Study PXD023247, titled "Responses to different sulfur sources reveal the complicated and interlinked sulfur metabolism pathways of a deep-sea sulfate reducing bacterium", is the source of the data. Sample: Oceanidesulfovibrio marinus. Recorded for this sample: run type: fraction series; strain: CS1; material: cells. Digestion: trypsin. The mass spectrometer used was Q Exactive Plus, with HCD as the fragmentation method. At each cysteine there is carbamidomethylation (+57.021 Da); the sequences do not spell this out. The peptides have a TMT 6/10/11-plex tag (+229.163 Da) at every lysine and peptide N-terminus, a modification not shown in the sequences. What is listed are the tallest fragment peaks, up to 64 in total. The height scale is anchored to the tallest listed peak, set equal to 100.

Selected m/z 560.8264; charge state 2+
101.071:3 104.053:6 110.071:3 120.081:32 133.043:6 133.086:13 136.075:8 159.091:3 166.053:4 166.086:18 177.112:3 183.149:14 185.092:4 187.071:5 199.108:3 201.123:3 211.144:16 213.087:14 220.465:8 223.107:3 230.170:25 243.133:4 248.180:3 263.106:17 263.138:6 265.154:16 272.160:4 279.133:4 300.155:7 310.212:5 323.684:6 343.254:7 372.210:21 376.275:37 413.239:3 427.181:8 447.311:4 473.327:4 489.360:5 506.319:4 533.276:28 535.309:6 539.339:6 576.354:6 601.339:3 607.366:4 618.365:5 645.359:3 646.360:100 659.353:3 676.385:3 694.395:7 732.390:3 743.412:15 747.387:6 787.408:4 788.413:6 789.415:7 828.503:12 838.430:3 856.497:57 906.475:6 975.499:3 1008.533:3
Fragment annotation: 166.086 (y1), 265.154 (y2), 533.276 (b3), 646.360 (b4), 743.412 (b5), 856.497 (b6), 618.365 (a4), 828.503 (a6), 183.149 (int. LP-CO), 211.144 (int. LP), 243.133 (int. EL), 310.212 (int. PLV), 120.081 (Imm-F), 230.170 (cleaved tag)
Best hit: SSELPLVF
Match confidence: 0.98
PTMs: only the fixed ones
Calculated monoisotopic mass: 1119.6379 Da
Precursor error: +0.3 ppm
Cleavages seen: 5 of 7
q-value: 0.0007
Termini: one end was not made by the enzyme